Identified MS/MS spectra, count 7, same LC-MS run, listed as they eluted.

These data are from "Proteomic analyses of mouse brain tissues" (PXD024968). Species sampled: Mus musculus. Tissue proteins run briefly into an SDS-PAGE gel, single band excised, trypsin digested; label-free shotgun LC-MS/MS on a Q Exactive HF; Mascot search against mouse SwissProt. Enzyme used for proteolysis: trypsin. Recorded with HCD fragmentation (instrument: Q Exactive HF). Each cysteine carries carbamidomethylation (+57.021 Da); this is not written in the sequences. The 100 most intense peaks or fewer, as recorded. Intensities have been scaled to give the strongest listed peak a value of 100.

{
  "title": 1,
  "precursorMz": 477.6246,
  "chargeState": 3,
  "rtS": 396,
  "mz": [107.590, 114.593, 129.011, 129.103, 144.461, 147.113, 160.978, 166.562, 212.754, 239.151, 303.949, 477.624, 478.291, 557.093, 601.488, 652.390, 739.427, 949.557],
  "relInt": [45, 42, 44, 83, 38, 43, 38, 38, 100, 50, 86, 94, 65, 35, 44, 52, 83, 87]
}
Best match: KPQKPIPRPQNK (0.90)
Annotation: y1-H2O = 129.103, y1 = 147.113, prec+++ = 477.624, y6 = 739.427, y8 = 949.557

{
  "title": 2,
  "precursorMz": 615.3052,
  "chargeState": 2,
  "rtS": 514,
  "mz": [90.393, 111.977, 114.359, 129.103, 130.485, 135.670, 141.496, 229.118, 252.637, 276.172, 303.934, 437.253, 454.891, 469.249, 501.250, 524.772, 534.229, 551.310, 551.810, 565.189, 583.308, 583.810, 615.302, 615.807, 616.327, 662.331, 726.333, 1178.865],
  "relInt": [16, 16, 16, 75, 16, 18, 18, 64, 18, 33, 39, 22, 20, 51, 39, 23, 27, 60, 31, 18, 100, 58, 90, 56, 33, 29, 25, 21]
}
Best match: VEFKKM[Oxidation]M[Oxidation]ER (0.90)
Annotation: b2 = 229.118, y7-CH4SO++ = 469.249, y7++ = 501.250, prec-CH4SO++ = 583.308, prec-CH4SO++ iso1 = 583.810, prec++ = 615.302, prec++ iso1 = 615.807, y5-CH4SO = 662.331, y5 = 726.333

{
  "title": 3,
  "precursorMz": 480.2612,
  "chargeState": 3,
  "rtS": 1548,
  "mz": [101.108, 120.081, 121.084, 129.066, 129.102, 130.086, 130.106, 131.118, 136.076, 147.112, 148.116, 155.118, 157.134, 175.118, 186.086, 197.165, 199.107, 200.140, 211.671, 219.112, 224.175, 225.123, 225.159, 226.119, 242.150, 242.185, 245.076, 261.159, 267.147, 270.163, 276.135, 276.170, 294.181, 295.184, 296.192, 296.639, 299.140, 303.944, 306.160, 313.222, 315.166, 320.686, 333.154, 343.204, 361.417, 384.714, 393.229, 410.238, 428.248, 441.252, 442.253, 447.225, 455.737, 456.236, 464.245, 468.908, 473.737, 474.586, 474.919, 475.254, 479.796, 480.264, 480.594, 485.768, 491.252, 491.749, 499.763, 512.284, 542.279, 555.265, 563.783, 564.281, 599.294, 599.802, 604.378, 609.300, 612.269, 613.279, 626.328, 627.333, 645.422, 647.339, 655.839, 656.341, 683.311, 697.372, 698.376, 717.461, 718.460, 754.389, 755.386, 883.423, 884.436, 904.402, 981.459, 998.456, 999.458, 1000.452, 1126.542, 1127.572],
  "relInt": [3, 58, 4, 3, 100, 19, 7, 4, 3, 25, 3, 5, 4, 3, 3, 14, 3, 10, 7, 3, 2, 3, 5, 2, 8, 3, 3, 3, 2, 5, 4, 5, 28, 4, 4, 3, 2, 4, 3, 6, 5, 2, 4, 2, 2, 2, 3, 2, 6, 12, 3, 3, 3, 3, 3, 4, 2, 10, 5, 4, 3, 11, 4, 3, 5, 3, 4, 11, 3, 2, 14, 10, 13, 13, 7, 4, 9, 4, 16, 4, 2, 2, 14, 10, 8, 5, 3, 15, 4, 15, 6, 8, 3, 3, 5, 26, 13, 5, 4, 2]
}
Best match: KIAKDEGANAFFK (0.99)
Annotation: a1 = 101.108, Imm-F = 120.081, Imm-F iso1 = 121.084, int(GA) = 129.066, y1-H2O = 129.102, y1-NH3 = 130.086, y1-H2O iso1 = 130.106, y1 = 147.112, y1 iso1 = 148.116, int(AN) = 186.086, int(AK) = 200.140, int(AF) = 219.112, b2-H2O = 224.175, b2-NH3 = 225.159, b2 = 242.185, int(DE) = 245.076, b5-NH3++ = 270.163, y2-H2O = 276.170, y2 = 294.181, y2 iso1 = 295.184, b3-NH3 = 296.192, b3 = 313.222, int(AKD) = 315.166, int(NAF) = 333.154, b6++ = 343.204, int(IAKD) = 428.248, y3 = 441.252, y3 iso1 = 442.253, b9-NH3++ = 455.737, b9-NH3++ iso1 = 456.236, b9++ = 464.245, prec-NH3+++ = 474.586, prec-NH3+++ iso1 = 474.919, prec-NH3+++ iso2 = 475.254, prec+++ = 480.264, prec+++ iso1 = 480.594, b10-NH3++ = 491.252, b10++ = 499.763, y4 = 512.284, y10-NH3++ = 555.265, y10++ = 563.783, y10++ iso1 = 564.281, y11++ = 599.294, y5-NH3 = 609.300, y5 = 626.328, y5 iso1 = 627.333, y12-NH3++ = 647.339, y12++ = 655.839, y12++ iso1 = 656.341, y6 = 697.372, y6 iso1 = 698.376, y7 = 754.389, y7 iso1 = 755.386, y8 = 883.423, y9 = 998.456, y9 iso1 = 999.458, y9 iso2 = 1000.452, y10 = 1126.542, b11-H2O = 1127.572

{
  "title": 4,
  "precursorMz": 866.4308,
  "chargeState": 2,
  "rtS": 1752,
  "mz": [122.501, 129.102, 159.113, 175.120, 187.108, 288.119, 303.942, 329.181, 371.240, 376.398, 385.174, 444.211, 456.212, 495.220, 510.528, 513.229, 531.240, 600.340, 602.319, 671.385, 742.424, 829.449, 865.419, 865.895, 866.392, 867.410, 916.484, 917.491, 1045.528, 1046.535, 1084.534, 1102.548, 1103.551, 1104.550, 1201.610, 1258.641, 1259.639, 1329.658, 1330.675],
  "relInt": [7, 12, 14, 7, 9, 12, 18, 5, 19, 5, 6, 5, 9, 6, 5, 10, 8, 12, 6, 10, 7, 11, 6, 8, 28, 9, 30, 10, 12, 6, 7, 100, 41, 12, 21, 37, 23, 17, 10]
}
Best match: SVSEAGVGESSAATQPVR (0.99)
Annotation: a2 = 159.113, y1 = 175.120, b2 = 187.108, int(SEA) = 288.119, y3 = 371.240, b4-H2O = 385.174, b5-H2O = 456.212, b6-H2O = 513.229, b6 = 531.240, y5 = 600.340, y6 = 671.385, y7 = 742.424, y8 = 829.449, y9 = 916.484, y9 iso1 = 917.491, y10 = 1045.528, y10 iso1 = 1046.535, y11-H2O = 1084.534, y11 = 1102.548, y11 iso1 = 1103.551, y11 iso2 = 1104.550, y12 = 1201.610, y13 = 1258.641, y13 iso1 = 1259.639, y14 = 1329.658

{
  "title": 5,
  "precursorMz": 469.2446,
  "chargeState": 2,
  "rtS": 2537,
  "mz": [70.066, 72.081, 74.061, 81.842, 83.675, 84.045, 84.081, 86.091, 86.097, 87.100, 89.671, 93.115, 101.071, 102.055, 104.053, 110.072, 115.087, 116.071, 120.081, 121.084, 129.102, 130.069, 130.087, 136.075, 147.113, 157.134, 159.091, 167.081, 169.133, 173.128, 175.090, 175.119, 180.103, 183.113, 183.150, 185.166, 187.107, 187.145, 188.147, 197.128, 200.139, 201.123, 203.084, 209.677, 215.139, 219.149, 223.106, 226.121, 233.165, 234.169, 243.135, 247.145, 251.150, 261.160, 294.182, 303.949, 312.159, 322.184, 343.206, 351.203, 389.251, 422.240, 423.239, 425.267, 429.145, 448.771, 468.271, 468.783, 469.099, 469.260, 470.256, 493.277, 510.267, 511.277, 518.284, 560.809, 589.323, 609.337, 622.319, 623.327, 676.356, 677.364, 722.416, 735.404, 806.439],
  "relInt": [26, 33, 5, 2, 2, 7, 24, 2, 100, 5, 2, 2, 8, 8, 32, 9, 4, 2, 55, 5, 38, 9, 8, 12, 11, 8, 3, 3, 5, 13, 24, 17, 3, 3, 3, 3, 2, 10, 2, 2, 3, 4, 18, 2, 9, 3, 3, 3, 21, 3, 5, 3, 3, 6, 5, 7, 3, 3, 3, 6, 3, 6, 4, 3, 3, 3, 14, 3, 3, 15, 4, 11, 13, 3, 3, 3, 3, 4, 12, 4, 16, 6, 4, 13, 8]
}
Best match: MAIEAAGFK (0.99)
Annotation: Imm-E-H2O = 84.045, Imm-K-NH3 = 84.081, Imm-L/I = 86.097, Imm-L/I iso1 = 87.100, Imm-E = 102.055, Imm-M = 104.053, Imm-F = 120.081, Imm-F iso1 = 121.084, y1-H2O = 129.102, y1-NH3 = 130.087, y1 = 147.113, a2 = 175.090, b2 = 203.084, int(IE-CO) = 215.139, int(IE) = 243.135, y5++ = 247.145, y2 = 294.182, y3 = 351.203, y4 = 422.240, y5 = 493.277, y6 = 622.319, y6 iso1 = 623.327, y7 = 735.404, y8 = 806.439

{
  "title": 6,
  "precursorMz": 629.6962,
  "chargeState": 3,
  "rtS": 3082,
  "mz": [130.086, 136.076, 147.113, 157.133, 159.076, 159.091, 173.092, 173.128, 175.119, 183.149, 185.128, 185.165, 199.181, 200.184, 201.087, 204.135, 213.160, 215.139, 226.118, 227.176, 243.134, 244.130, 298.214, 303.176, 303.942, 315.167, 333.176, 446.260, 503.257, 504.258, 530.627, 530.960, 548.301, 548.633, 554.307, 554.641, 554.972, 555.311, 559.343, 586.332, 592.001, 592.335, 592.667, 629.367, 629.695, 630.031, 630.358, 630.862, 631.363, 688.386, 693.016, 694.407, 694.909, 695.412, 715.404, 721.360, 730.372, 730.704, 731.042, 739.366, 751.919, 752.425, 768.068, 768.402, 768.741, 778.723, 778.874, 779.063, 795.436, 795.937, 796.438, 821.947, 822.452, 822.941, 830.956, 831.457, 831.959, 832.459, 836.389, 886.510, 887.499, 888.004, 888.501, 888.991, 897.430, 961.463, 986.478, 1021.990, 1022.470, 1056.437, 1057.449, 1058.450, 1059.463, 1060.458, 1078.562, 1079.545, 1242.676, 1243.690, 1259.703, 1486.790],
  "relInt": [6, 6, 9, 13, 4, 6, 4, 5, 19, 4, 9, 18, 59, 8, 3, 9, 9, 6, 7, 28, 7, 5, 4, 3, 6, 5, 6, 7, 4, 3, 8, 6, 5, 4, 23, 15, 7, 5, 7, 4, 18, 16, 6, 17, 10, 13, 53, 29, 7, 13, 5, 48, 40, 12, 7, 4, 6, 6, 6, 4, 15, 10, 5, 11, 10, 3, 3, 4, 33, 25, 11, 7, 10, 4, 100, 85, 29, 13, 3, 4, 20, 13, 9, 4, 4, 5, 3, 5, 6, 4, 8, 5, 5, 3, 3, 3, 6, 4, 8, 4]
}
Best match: ILASDKPYILAEELRR (0.99)
Annotation: Imm-Y = 136.076, int(LA-CO) = 157.133, int(AS) = 159.076, int(AE-CO) = 173.092, y1 = 175.119, int(LA) = 185.128, a2 = 199.181, a2 iso1 = 200.184, int(AE) = 201.087, int(EL-CO) = 215.139, b2 = 227.176, int(EL) = 243.134, int(DK) = 244.130, b3 = 298.214, y13+++ = 530.627, y13+++ iso1 = 530.960, y14+++ = 554.307, y14+++ iso1 = 554.641, y14+++ iso2 = 554.972, y14+++ iso3 = 555.311, y15+++ = 592.001, y15+++ iso1 = 592.335, y15+++ iso2 = 592.667, prec+++ = 629.695, prec+++ iso1 = 630.031, y11++ = 694.407, y11++ iso1 = 694.909, y11++ iso2 = 695.412, y12++ = 751.919, y12++ iso1 = 752.425, y13++ = 795.436, y13++ iso1 = 795.937, y13++ iso2 = 796.438, y14-H2O++ = 821.947, y14-H2O++ iso1 = 822.452, y14++ = 830.956, y14++ iso1 = 831.457, y14++ iso2 = 831.959, y14++ iso3 = 832.459, y7 = 886.510, y15++ = 887.499, y15++ iso1 = 888.004, y15++ iso2 = 888.501, y10-NH3 = 1242.676, y10-NH3 iso1 = 1243.690, y10 = 1259.703

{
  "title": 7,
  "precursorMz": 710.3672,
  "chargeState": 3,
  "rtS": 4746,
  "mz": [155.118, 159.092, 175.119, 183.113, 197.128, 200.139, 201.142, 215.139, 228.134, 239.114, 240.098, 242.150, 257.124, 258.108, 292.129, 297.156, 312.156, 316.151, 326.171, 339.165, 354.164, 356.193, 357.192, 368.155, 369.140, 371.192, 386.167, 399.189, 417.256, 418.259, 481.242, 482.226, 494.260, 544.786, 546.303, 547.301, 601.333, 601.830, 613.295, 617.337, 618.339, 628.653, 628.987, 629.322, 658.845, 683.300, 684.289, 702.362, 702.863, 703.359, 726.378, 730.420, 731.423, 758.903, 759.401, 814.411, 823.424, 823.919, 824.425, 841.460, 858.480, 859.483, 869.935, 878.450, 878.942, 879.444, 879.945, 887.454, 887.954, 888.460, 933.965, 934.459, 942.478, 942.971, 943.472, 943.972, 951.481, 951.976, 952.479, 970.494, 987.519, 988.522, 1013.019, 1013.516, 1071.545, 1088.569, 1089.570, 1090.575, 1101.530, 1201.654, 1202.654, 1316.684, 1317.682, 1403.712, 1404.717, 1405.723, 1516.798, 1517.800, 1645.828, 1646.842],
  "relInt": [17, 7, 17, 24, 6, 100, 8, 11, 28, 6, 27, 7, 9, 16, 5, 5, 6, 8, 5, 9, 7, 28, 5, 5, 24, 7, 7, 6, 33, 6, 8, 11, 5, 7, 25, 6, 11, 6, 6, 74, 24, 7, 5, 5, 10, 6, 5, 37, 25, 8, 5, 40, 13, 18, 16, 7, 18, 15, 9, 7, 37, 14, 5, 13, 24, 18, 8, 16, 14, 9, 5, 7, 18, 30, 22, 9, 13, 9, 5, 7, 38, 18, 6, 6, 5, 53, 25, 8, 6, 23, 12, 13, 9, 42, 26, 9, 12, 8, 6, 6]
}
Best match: NLQQEISDLTEQIAEGGKR (0.99)
Annotation: y1 = 175.119, int(LT-H2O) = 197.128, a2 = 200.139, a2 iso1 = 201.142, int(LT) = 215.139, b2 = 228.134, int(QE-H2O) = 240.098, int(LQ) = 242.150, int(QQ) = 257.124, int(QE) = 258.108, int(ISD) = 316.151, b3-NH3 = 339.165, b3 = 356.193, b3 iso1 = 357.192, int(QQE-H2O) = 368.155, int(QEI) = 371.192, int(QQE) = 386.167, y4 = 417.256, y4 iso1 = 418.259, y9++ = 494.260, y10++ = 544.786, y5 = 546.303, y11++ = 601.333, y11++ iso1 = 601.830, b5 = 613.295, y6 = 617.337, y6 iso1 = 618.339, y12++ = 658.845, y13++ = 702.362, y13++ iso1 = 702.863, y13++ iso2 = 703.359, b6 = 726.378, y7 = 730.420, y7 iso1 = 731.423, y14++ = 758.903, y14++ iso1 = 759.401, y15-H2O++ = 814.411, y15++ = 823.424, y15++ iso1 = 823.919, y15++ iso2 = 824.425, y8-NH3 = 841.460, y8 = 858.480, y8 iso1 = 859.483, y16-H2O++ = 878.450, y16-NH3++ = 878.942, y16-NH3++ iso1 = 879.444, y16-NH3++ iso2 = 879.945, y16++ = 887.454, y16++ iso1 = 887.954, y16++ iso2 = 888.460, y17-H2O++ = 942.478, y17-NH3++ = 942.971, y17-NH3++ iso1 = 943.472, y17-NH3++ iso2 = 943.972, y17++ = 951.481, y17++ iso1 = 951.976, y17++ iso2 = 952.479, y9-NH3 = 970.494, y9 = 987.519, y9 iso1 = 988.522, y10-NH3 = 1071.545, y10 = 1088.569, y10 iso1 = 1089.570, y10 iso2 = 1090.575, y11 = 1201.654, y11 iso1 = 1202.654, y12 = 1316.684, y12 iso1 = 1317.682, y13 = 1403.712, y13 iso1 = 1404.717, y13 iso2 = 1405.723, y14 = 1516.798, y14 iso1 = 1517.800, y15 = 1645.828, y15 iso1 = 1646.842